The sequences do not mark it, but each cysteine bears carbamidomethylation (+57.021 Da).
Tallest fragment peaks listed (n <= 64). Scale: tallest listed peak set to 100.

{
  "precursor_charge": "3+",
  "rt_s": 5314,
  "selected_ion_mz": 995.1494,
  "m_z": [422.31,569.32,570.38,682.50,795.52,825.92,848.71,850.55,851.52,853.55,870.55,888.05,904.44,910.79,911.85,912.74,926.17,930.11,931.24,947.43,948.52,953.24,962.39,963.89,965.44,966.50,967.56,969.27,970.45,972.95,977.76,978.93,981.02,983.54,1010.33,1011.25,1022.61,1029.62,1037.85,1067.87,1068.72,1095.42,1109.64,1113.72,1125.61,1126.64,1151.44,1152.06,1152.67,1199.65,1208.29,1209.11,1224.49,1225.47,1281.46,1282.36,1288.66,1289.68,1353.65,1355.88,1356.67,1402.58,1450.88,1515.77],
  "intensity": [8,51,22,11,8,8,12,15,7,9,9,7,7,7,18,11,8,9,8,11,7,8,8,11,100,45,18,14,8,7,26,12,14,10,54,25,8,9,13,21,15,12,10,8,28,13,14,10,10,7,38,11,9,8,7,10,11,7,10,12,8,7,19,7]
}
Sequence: IISFEEMDPPENIDDIQSDLIFFQK
Probability correct: 99%
Other candidates: none in contention
Calculated monoisotopic mass: 2982.4209 Da
Precursor mass error: +1.8 ppm
Matched intensity: 54%
Backbone bonds with an ion: 11 of 24
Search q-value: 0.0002
Protein's organism: Mus musculus
Measured neutral mass: 2982.426 Da
Stretches of unproven order: I1-M7, P9-E11, D15-I16, Q17-D19, F23-K25
Peak annotations:
y3	422.31
y4	569.32
y4 iso1	570.38
y5	682.50
y6	795.52
y14++	848.71
b7	850.55
b7 iso1	851.52
b16++	930.11
b8-H2O	947.43
b8-H2O iso1	948.52
b8	965.44
b8 iso1	966.50
y17++	1010.33
y18++	1067.87
y9	1125.61
y9 iso1	1126.64
b20++	1151.44
b21++	1208.29
b11	1288.66
b11 iso1	1289.68
y11	1353.65
b12	1402.58
b13	1515.77

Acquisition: The sample was sourced from Mus musculus. Digestion: trypsin. MS instrument: LTQ Orbitrap | fragmentation: CID. Fragment masses are of low resolution, good to about 0.5 m/z.